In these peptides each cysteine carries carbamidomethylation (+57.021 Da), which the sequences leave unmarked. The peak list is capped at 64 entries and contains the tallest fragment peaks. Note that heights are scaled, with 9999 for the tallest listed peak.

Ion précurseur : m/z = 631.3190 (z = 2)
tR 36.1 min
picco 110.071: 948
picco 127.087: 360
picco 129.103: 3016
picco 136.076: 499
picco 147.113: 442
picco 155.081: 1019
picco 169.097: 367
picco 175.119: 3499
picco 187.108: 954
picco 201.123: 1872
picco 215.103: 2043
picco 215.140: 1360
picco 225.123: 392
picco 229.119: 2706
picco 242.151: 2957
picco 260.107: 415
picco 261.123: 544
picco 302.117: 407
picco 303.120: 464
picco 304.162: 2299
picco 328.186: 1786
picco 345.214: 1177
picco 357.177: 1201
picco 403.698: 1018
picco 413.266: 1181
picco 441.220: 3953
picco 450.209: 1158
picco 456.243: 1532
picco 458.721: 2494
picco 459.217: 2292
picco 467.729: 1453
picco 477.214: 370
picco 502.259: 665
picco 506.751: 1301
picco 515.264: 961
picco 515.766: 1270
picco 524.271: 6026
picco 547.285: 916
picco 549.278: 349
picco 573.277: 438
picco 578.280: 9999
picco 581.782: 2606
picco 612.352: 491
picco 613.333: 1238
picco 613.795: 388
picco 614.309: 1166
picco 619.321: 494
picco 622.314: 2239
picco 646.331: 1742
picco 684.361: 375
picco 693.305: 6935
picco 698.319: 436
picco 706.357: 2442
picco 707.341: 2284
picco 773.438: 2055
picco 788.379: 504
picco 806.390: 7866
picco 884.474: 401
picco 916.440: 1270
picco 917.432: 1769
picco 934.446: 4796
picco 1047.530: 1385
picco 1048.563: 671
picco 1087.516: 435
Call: VDIQLDHHER [very high, 99%]
Theoretical neutral mass: 1260.6211 Da
Protein match: Platelet-derived growth factor D (PDGFD, Q9GZP0)
Taxon: Homo sapiens
Residues whose order the peaks leave open: none
Identified fragments:
picco 110.071: 948 (imm. H)
picco 127.087: 360 (unassigned)
picco 129.103: 3016 (unassigned)
picco 136.076: 499 (unassigned)
picco 147.113: 442 (unassigned)
picco 155.081: 1019 (unassigned)
picco 169.097: 367 (unassigned)
picco 175.119: 3499 (y1)
picco 187.108: 954 (a2)
picco 201.123: 1872 (DI-CO internal)
picco 215.103: 2043 (b2)
picco 215.140: 1360 (unassigned)
picco 225.123: 392 (unassigned)
picco 229.119: 2706 (DI internal)
picco 242.151: 2957 (IQ internal)
picco 260.107: 415 (unassigned)
picco 261.123: 544 (unassigned)
picco 302.117: 407 (unassigned)
picco 303.120: 464 (unassigned)
picco 304.162: 2299 (y2)
picco 328.186: 1786 (b3)
picco 345.214: 1177 (unassigned)
picco 357.177: 1201 (DIQ internal)
picco 403.698: 1018 (y6++)
picco 413.266: 1181 (unassigned)
picco 441.220: 3953 (y3)
picco 450.209: 1158 (unassigned)
picco 456.243: 1532 (b4)
picco 458.721: 2494 (y7-H2O++)
picco 459.217: 2292 (y7-NH3++)
picco 467.729: 1453 (y7++)
picco 477.214: 370 (unassigned)
picco 502.259: 665 (unassigned)
picco 506.751: 1301 (unassigned)
picco 515.264: 961 (y8-H2O++)
picco 515.766: 1270 (unassigned)
picco 524.271: 6026 (y8++)
picco 547.285: 916 (unassigned)
picco 549.278: 349 (unassigned)
picco 573.277: 438 (y9-NH3++)
picco 578.280: 9999 (y4)
picco 581.782: 2606 (y9++)
picco 612.352: 491 (unassigned)
picco 613.333: 1238 (unassigned)
picco 613.795: 388 (unassigned)
picco 614.309: 1166 (unassigned)
picco 619.321: 494 (unassigned)
picco 622.314: 2239 (precursor-H2O++)
picco 646.331: 1742 (unassigned)
picco 684.361: 375 (b6)
picco 693.305: 6935 (y5)
picco 698.319: 436 (unassigned)
picco 706.357: 2442 (unassigned)
picco 707.341: 2284 (unassigned)
picco 773.438: 2055 (unassigned)
picco 788.379: 504 (y6-H2O)
picco 806.390: 7866 (y6)
picco 884.474: 401 (unassigned)
picco 916.440: 1270 (y7-H2O)
picco 917.432: 1769 (y7-NH3)
picco 934.446: 4796 (y7)
picco 1047.530: 1385 (y8)
picco 1048.563: 671 (unassigned)
picco 1087.516: 435 (b9)

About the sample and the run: The biological source of the sample is Homo sapiens. Peptides were fragmented with HCD.